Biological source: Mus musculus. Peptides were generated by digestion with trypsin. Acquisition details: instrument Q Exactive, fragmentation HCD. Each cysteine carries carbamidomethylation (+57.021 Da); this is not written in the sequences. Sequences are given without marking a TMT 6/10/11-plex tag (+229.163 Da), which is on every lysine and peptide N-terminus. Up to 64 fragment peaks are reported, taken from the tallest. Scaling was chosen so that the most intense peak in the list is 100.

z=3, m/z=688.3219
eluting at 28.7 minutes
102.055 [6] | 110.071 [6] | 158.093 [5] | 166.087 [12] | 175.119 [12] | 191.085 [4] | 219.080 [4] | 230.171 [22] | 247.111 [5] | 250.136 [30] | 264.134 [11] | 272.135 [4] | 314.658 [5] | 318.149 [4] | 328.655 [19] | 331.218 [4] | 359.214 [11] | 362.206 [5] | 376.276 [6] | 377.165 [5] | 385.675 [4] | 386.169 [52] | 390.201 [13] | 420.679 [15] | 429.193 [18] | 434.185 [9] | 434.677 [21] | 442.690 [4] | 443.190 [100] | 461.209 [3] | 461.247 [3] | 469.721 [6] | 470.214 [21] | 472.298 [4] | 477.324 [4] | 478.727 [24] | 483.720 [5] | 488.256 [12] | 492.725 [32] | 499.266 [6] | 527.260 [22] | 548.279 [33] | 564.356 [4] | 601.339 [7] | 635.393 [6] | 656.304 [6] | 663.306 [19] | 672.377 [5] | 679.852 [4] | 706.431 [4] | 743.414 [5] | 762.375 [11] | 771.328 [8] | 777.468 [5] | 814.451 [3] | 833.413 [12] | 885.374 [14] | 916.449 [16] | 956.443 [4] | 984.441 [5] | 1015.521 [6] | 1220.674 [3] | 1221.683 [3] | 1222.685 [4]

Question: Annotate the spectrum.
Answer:
175.12	y1+ +R
461.25	y4+ +ATN
548.28	y5+ +S
663.31	y6+ +D
762.38	y7+ +V
833.41	y8+ +A
390.20	b1+ +C
527.26	b2+ +H
264.13	b2++
656.30	b3+ +E
328.66	b3++
771.33	b4+ +D
386.17	b4++
885.37	b5+ +N
443.19	b5++
984.44	b6+ +V
492.73	b6++
158.09	y1-NH3+
272.14	y2-NH3+
916.45	y9-CH4SO+
1015.52	y10-CH4SO+
377.17	b4-H2O++
434.19	b5-H2O++
434.68	b5-NH3++
483.72	b6-H2O++
362.21	a1+
499.27	a2+
956.44	a6+
191.09	int M(+15.99)A-CO
219.08	int M(+15.99)A
247.11	int VM(+15.99)
318.15	int VM(+15.99)A
102.06	imm. E
110.07	imm. H
230.17	tag ion

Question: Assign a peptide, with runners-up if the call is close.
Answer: CHEDNVVM(+15.99)AVDSATNR (firm, 99%)

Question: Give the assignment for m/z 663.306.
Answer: That's y6+ at m/z 663.306, in other words the last 6 residues (DSATNR), charge 1+.

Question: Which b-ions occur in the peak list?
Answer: b1, b2, b3, b4, b5 and b6.